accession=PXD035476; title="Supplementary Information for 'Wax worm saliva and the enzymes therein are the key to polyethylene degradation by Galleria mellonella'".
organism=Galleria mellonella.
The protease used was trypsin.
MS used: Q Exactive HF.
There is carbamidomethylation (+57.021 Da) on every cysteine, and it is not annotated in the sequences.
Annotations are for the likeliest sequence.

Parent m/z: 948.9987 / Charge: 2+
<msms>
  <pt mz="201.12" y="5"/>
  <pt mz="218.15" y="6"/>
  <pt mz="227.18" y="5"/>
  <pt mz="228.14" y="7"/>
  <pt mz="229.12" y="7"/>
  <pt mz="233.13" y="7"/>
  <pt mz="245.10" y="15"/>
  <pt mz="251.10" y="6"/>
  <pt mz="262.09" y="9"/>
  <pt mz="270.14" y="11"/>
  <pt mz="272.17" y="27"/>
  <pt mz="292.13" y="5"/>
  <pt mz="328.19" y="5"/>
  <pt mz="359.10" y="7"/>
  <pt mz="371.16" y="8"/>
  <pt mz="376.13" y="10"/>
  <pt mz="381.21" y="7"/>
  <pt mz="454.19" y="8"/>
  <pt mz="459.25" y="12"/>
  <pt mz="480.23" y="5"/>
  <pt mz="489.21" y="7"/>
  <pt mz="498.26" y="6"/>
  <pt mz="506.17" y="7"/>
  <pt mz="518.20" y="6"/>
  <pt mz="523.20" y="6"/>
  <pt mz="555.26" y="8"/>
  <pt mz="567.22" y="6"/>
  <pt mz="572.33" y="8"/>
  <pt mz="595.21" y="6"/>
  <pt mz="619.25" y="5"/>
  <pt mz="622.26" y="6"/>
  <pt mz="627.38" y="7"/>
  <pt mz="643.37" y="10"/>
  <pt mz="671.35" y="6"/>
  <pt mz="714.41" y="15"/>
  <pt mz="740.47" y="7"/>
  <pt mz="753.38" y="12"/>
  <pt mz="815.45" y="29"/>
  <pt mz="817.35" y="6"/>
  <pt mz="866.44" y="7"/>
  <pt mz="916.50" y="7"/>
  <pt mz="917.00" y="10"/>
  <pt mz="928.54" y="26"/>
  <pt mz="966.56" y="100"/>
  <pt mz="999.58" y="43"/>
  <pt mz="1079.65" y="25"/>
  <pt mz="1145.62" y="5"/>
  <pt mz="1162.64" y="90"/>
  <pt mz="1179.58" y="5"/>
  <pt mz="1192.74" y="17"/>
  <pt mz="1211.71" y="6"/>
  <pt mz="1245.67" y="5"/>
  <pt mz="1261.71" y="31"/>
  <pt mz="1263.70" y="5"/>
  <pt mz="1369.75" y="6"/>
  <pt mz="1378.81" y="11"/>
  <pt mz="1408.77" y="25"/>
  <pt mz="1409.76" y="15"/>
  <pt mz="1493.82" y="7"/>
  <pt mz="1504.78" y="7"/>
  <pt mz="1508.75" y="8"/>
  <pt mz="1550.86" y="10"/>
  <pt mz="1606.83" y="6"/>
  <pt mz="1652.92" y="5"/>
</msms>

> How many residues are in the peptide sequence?
Residue count: 17.

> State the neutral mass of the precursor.
The calculation (m/z − 1.00728) × 2 returns 1895.983 Da.

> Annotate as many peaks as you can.
y_3 +FHR at 459.25 | y_4 +I at 572.33 | y_5 +A at 643.37 | y_6 +A at 714.41 | y_7 +T at 815.45 | y_8 +L at 928.54 | y_9 +A at 999.58 | y_10 +Y at 1162.64 | y_11 +V at 1261.71 | y_12 +F at 1408.77 | b_2 +IN at 228.14 | b_5 +GGM(+15.99) at 489.21 | y_10-NH3 at 1145.62 | b_6-NH3 at 619.25 | parent-CH4SO++ at 917.00 | internal GGM(+15.99) at 262.09 | internal NGGM(+15.99) at 376.13

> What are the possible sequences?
{"INGGM(+15.99)FVYALTAAIFHR": "99%"}

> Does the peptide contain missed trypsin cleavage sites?
Missed cleavages: none.

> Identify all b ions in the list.
b2 and b5.